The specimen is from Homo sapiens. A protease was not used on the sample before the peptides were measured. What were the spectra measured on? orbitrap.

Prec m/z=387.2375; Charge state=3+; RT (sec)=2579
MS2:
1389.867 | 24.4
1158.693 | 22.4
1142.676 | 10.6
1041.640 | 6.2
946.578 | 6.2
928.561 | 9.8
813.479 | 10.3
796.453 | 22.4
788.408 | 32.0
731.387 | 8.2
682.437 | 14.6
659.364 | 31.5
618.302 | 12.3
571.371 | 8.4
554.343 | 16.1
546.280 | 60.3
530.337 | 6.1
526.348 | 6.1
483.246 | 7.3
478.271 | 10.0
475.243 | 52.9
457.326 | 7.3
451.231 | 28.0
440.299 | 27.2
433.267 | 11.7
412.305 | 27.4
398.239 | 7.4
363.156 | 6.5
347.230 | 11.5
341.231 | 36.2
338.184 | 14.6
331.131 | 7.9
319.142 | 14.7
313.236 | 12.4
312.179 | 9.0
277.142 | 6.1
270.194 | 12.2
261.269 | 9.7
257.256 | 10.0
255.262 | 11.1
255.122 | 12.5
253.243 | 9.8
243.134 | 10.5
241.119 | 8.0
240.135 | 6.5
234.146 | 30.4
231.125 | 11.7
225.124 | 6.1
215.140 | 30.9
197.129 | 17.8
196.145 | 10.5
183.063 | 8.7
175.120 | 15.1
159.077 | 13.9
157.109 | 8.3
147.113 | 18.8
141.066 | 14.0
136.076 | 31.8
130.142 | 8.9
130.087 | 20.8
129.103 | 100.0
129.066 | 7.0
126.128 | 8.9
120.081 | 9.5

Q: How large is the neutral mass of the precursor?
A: M = (m/z − 1.00728) × 3 = 1158.691 Da.

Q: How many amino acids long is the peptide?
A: Residue count: 10.

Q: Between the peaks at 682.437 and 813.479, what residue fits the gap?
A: Here the gap is 131.042, a match for methionine (M) with its residue mass of 131.040.

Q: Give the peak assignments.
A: 147.113 y1 +K, 234.146 y2 +S, 347.230 y3 +I, 478.271 y4 +M, 270.194 b2 +RL, 341.231 b3 +A, 440.299 b4 +V, 554.343 b5 +N, 682.437 b6 +K, 813.479 b7 +M, 129.103 y1-H2O, 130.087 y1-NH3, 231.125 y4-NH3²⁺, 796.453 b7-NH3, 398.239 b7-H2O²⁺, 313.236 a3, 412.305 a4, 526.348 a5

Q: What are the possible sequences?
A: RLAVNKMISK
Reliability: 99%
Probable second peptide in the scan: KELELAHRY/3 at m/z 386.88, with 338.184 y2, 475.243 y3, 546.280 y4, 659.364 y5, 788.408 y6